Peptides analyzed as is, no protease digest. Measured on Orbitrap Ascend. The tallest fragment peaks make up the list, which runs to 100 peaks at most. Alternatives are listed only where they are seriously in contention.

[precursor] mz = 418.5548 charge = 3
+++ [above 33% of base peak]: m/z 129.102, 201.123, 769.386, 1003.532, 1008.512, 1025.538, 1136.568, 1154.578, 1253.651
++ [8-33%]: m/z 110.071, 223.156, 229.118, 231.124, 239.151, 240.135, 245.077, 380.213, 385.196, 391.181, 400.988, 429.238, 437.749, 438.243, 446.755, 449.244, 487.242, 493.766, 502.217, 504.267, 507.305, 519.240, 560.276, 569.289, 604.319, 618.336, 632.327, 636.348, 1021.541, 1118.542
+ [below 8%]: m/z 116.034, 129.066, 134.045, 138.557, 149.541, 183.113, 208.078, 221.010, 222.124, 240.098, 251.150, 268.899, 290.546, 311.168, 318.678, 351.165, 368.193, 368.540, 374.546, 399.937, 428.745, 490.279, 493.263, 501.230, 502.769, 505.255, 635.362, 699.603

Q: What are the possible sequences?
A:
1) VEQKHIQKED (0.99)

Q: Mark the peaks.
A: 1136.568: y(9)-H2O; 1154.578: y(9); 1008.512: y(8)-NH3; 769.386: y(6); 201.123: a(2); 1253.651: prec; 1025.538: y(8); 245.077: y(2)-H2O; 504.267: y(8)-H2O(2+); 391.181: y(3); 519.240: y(4); 569.289: y(9)-NH3(2+); 110.071: immonium H; 604.319: b(5)-H2O; 229.118: b(2); 385.196: y(6)(2+); 502.217: y(4)-NH3; 223.156: internal HI-CO; 632.327: y(5); 507.305: internal QKHI; 449.244: y(7)(2+); 501.230: y(4)-H2O; 116.034: y(1)-H2O; 134.045: y(1); 251.150: internal HI